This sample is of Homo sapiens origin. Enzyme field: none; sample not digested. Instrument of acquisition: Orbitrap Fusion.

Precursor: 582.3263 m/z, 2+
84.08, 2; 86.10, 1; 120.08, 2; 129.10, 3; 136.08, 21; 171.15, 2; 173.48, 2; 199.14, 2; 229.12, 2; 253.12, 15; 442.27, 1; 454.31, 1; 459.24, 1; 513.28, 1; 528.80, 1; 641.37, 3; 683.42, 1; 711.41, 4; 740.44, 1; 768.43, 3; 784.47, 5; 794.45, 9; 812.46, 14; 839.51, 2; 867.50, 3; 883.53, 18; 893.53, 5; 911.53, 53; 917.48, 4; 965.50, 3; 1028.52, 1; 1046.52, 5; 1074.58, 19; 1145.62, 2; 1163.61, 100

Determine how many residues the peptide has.
It contains 11 residues.

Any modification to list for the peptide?
Negative.

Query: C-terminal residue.
Alanine, A.

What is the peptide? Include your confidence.
VVVREGATVYA
Estimated confidence: 99%
Next best: none close

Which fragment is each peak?
y2 +YA: 253.12
y9: 965.50
b2 +VV: 199.14
b4 +VR: 454.31
b7 +EGA: 711.41
b8 +T: 812.46
b9 +V: 911.53
b10 +Y: 1074.58
b8-H2O: 794.45
b10-H2O²⁺: 528.80
a2: 171.15
a7: 683.42
a8: 784.47
a9: 883.53
immonium Y: 136.08

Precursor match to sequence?
The calculated m/z equals 582.3246; accordingly, the error equals +2.9 ppm.